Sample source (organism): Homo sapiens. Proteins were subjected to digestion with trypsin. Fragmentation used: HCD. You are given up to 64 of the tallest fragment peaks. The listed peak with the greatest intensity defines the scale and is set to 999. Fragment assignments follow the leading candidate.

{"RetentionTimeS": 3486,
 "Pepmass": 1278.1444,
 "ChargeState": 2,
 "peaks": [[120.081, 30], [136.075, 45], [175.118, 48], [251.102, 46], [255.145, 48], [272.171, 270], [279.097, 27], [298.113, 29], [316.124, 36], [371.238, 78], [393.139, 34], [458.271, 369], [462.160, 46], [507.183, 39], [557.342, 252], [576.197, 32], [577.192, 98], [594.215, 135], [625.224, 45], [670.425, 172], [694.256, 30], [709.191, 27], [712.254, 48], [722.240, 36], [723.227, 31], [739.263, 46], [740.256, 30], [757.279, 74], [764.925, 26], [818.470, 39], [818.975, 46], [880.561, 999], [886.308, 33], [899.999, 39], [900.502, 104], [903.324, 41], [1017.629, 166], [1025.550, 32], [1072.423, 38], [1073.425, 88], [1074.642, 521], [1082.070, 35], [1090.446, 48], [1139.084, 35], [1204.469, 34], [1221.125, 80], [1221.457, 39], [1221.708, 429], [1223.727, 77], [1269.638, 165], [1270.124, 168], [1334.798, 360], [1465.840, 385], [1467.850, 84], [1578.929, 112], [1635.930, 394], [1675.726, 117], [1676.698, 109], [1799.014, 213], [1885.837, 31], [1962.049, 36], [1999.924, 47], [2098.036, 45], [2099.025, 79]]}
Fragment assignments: 175.118 is y1+ | 272.171 is y2+ | 371.238 is y3+ | 458.271 is y4+ | 557.342 is y5+ | 670.425 is y6+ | 880.561 is y8+ | 1017.629 is y9+ | 1074.642 is y10+ | 1221.708 is y11+ | 1334.798 is y12+ | 1465.840 is y13+ | 1578.929 is y14+ | 1635.930 is y15+ | 818.470 is y15++ | 1799.014 is y16+ | 899.999 is y16++ | 1962.049 is y17+ | 1082.070 is y19++ | 1139.084 is y20++ | 279.097 is b2+ | 393.139 is b3+ | 507.183 is b4+ | 594.215 is b5+ | 757.279 is b6+ | 1090.446 is b9+ | 1675.726 is b14+ | 1885.837 is b16+ | 2098.036 is b18+ | 255.145 is y2-NH3+ | 576.197 is b5-H2O+ | 577.192 is b5-NH3+ | 739.263 is b6-H2O+ | 740.256 is b6-NH3+ | 903.324 is b7-NH3+ | 1072.423 is b9-H2O+ | 1073.425 is b9-NH3+ | 1204.469 is b10-NH3+ | 251.102 is a2+ | 1269.638 is p-NH3++ | 298.113 is int(NNS-H2O) | 316.124 is int(NNS) | 120.081 is immonium F | 136.075 is immonium Y | 818.975 is y15++ isotope | 2099.025 is b18+ isotope
Assignment: DYNNSYYGLMLFGHPLLVSVPR
Estimated probability: 0.99
PTMs: none | Error: +2.5 ppm | Source protein: Ubiquitin carboxyl-terminal hydrolase 11 (USP11, P51784) | Protein positions: 602-623 | Neutral mass: 2554.274 Da | Order taken from the database: D1-Y2, P15-L16